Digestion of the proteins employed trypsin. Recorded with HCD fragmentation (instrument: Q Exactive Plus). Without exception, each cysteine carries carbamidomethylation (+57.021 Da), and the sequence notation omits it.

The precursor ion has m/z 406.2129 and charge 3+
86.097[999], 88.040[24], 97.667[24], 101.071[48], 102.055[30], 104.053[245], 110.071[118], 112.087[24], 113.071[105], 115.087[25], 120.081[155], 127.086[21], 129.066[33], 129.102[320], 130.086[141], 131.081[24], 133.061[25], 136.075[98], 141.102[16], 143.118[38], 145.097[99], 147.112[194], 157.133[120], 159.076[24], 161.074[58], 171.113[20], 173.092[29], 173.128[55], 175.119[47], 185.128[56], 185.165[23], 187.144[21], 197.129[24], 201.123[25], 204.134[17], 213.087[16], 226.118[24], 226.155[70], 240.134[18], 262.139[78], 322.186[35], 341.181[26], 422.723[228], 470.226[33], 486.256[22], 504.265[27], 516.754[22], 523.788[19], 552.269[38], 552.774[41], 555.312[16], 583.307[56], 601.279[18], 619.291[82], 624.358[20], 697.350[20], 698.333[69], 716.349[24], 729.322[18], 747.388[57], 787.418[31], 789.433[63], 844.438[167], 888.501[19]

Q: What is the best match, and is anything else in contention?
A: {"IAGMPKDQ(+0.98)IDK": "confident"}

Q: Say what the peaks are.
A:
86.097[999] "imm. L/I", 88.040[24] "imm. D", 97.667[24] "n/a", 101.071[48] "internal AG-CO", 102.055[30] "n/a", 104.053[245] "imm. M", 110.071[118] "n/a", 112.087[24] "n/a", 113.071[105] "n/a", 115.087[25] "n/a", 120.081[155] "n/a", 127.086[21] "n/a", 129.066[33] "internal AG", 129.102[320] "y1-H2O", 130.086[141] "y1-NH3", 131.081[24] "n/a", 133.061[25] "n/a", 136.075[98] "n/a", 141.102[16] "n/a", 143.118[38] "n/a", 145.097[99] "n/a", 147.112[194] "y1", 157.133[120] "a2", 159.076[24] "n/a", 161.074[58] "n/a", 171.113[20] "n/a", 173.092[29] "n/a", 173.128[55] "n/a", 175.119[47] "n/a", 185.128[56] "b2", 185.165[23] "n/a", 187.144[21] "n/a", 197.129[24] "n/a", 201.123[25] "n/a", 204.134[17] "n/a", 213.087[16] "n/a", 226.118[24] "n/a", 226.155[70] "internal PK", 240.134[18] "n/a", 262.139[78] "y2", 322.186[35] "n/a", 341.181[26] "internal PKD", 422.723[228] "y7++", 470.226[33] "internal PKDQ(+0.98)", 486.256[22] "y4-H2O", 504.265[27] "y4", 516.754[22] "y9++", 523.788[19] "n/a", 552.269[38] "y10++", 552.774[41] "y10++ M+1", 555.312[16] "n/a", 583.307[56] "internal PKDQ(+0.98)I", 601.279[18] "y5-H2O", 619.291[82] "y5", 624.358[20] "n/a", 697.350[20] "n/a", 698.333[69] "internal PKDQ(+0.98)ID", 716.349[24] "n/a", 729.322[18] "n/a", 747.388[57] "y6", 787.418[31] "n/a", 789.433[63] "n/a", 844.438[167] "y7", 888.501[19] "n/a"

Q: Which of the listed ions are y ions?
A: y1, y2, y4, y5, y6, y7, y9 and y10.

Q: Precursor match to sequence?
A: Compared with the calculated m/z (406.2129), the error amounts to 0.0 ppm.

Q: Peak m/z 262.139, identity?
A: mz=262.139; ion=y2; description=the last 2 residues (DK), charge 1+

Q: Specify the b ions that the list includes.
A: b2.